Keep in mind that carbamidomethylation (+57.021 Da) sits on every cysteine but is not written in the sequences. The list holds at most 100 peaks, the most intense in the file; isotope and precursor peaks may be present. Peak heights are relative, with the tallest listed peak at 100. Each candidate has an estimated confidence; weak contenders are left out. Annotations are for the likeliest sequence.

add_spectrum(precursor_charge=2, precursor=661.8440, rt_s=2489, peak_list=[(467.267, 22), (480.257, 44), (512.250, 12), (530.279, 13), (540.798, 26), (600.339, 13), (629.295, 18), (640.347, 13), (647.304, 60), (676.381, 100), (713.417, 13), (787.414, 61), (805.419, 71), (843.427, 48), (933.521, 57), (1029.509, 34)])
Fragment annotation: 467.267 y7^2+, 480.257 y3, 512.250 int. EPVW, 530.279 int. PVWF, 540.798 y8^2+, 629.295 b5-H2O, 647.304 b5, 676.381 y5, 787.414 y6-H2O, 805.419 y6, 843.427 b7, 933.521 y7, 1029.509 b8
Peptide matches:
  [Formyl]-VDFKEPVWFK	very likely
Mods: formylation on the N-terminus | Chemical formula: C66H91N13O16 | Monoisotopic mass: 1321.6707 Da | Backbone bonds with an ion: 6 of 9 | Protein match: Chlorophyll a-b binding protein 3, chloroplastic (LHCB3, Q9S7M0) | Protein positions: 122-131 | Measured neutral mass: 1321.673 Da | Order not fixed by the main ion series: V1-D2, P6-V7, F9-K10

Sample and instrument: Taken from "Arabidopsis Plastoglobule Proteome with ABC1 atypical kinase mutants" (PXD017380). Material from Arabidopsis thaliana was analysed. Sample conditions: strain: Col-0; time: 2.5 weeks growth; medium: soil, 16 hour photoperiod. Digestion was done with trypsin. MS/MS acquired on Q Exactive.